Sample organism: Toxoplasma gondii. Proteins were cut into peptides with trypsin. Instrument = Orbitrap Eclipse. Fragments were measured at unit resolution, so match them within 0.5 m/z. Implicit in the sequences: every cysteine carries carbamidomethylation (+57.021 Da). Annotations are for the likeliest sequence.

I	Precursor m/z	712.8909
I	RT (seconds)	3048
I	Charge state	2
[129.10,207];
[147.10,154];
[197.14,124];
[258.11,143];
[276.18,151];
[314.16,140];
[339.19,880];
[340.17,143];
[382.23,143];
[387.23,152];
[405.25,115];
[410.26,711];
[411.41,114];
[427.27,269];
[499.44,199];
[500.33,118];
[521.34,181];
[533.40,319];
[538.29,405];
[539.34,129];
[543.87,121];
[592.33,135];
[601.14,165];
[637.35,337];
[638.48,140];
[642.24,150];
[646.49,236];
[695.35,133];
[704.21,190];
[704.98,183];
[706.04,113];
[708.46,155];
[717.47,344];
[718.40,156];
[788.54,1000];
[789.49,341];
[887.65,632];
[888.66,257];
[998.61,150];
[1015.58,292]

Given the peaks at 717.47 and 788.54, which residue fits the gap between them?
With a residue mass of 71.04, alanine (A) matches the gap of 71.07.

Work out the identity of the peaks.
147.10 [y1], 276.18 [y2], 405.25 [y3], 533.40 [y4], 646.49 [y5], 717.47 [y6], 788.54 [y7], 887.65 [y8], 1015.58 [y9], 543.87 [y10^2], 601.14 [y11^2], 339.19 [b3], 410.26 [b4], 538.29 [b5], 637.35 [b6], 708.46 [b7], 129.10 [y1-H2O], 258.11 [y2-H2O], 387.23 [y3-H2O], 998.61 [y9-NH3], 499.44 [y9-H2O^2], 521.34 [b5-NH3], 197.14 [a2], 382.23 [a4], 704.21 [precursor-H2O^2], 411.41 [b4 13C], 539.34 [b5 13C], 638.48 [b6 13C], 718.40 [y6 13C], 789.49 [y7 13C], 888.66 [y8 13C]

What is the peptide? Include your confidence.
[Gln->pyro-Glu]-QLNAQVAALKEEK
ID confidence: 99%

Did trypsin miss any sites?
Count: 1. Location: after K10.

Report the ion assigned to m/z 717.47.
The ion observed at m/z 717.47 is y6. It represents the last 6 residues (ALKEEK), charge 1+.